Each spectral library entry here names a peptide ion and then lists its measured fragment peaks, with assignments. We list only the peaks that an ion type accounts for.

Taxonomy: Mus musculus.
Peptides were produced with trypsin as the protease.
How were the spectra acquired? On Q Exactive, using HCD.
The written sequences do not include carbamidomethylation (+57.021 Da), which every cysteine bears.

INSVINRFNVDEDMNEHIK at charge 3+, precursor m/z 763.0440
200.140[51] a2+
202.082[34] internal-NS
211.109[205] b2-NH3+
228.134[344] b2+
251.151[50] internal-HI
260.197[40] y2+
283.140[38] internal-NSV-H2O
297.157[189] b3-H2O+
301.151[36] internal-NSV
315.167[179] b3+
396.223[97] b4-H2O+
397.210[41] b4-NH3+
397.257[92] y3+
640.337[43] y5+
753.377[37] y6-H2O+
754.364[185] y6-NH3+
757.039[30] p-H2O+++
771.383[131] y6+
824.388[38] b14++
880.902[210] y14++
886.414[137] y7+
928.459[34] y15-H2O++
928.936[135] y15-NH3++
937.448[599] y15++
986.986[203] y16++
1014.465[49] b17++
1015.455[245] y8+
1021.480[88] y17-H2O++
1030.500[999] y17++
1058.566[45] b9+
1078.513[97] y18-H2O++
1079.008[149] y18-NH3++
1087.524[401] y18++
1130.471[239] y9+
1229.560[80] y10+
Conf.: very strong

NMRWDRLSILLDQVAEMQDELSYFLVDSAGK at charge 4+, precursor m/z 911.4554
260.108[51] internal-MQ
261.161[74] internal-FL
275.172[40] y3+
362.205[106] y4+
373.134[52] internal-QDE
375.134[73] internal-MQD
477.229[340] y5+
576.300[291] y6+
604.661[50] b15+++
643.344[154] b10++
689.385[326] y7+
699.885[161] b11++
700.389[161] b11++ M+1
757.402[372] b12++
772.382[85] b19+++
821.437[313] b13++
836.450[408] y8+
870.967[556] b14++
906.485[728] b15++
971.008[999] b16++
999.514[423] y9+
1036.532[318] b17++
1086.547[712] y10+
1100.554[163] b18++
1158.066[186] b19++
1199.639[185] y11+
1222.603[517] b20++
1313.657[306] b22-H2O++
1328.665[63] y12+
1404.177[85] b23++
1443.690[171] y13+
Conf.: very strong